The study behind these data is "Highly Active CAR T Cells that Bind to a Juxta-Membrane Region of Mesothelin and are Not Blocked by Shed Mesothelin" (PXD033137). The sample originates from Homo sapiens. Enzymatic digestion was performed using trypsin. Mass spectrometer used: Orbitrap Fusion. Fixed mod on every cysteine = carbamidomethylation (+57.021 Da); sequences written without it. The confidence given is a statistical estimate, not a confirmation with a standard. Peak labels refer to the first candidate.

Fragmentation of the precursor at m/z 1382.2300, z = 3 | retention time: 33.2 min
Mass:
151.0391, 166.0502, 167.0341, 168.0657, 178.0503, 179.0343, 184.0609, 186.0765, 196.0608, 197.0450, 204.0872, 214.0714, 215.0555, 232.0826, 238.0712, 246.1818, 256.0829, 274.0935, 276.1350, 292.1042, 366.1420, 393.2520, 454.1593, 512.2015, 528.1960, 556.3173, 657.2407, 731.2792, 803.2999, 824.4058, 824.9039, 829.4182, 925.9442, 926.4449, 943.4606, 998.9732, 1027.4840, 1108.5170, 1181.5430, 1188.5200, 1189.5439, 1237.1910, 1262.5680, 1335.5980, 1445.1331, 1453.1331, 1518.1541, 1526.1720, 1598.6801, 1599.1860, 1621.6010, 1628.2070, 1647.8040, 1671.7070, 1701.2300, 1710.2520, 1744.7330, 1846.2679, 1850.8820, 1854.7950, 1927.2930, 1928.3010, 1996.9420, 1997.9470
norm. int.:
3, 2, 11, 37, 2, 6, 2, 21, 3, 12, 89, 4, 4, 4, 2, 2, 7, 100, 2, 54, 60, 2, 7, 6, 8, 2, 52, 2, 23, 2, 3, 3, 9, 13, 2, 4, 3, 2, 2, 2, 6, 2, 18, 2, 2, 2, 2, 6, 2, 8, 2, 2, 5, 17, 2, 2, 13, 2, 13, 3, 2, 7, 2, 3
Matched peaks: 246.1818: y2 +VK; 393.2520: y3 +F; 556.3173: y4 +Y; 829.4182: y7 +GSE; 943.4606: y8 +N; 1188.5200: y10 +NM; 168.0657: ox HexNAc-2H2O; 186.0765: ox HexNAc-H2O; 204.0872: ox HexNAc; 366.1420: ox HexHexNAc; 512.2015: ox HexHexNAcFuc; 528.1960: ox Hex2HexNAc; 824.4058: Y0++; 925.9442: Y1++; 998.9732: Y1+Fuc++; 1027.4840: Y2++; 1108.5170: Y3++; 1189.5439: Y4++; 1647.8040: Y0; 1850.8820: Y1; 1996.9420: Y1+Fuc; 276.1350: internal FQ; 824.9039: Y0++ iso1; 926.4449: Y1++ iso1; 1997.9470: Y1+Fuc iso1
Peptide call: LAFQNMNGSEYFVK with an N-glycan of about 2497 Da, composition not settled
P(correct): 90%
Other candidates: none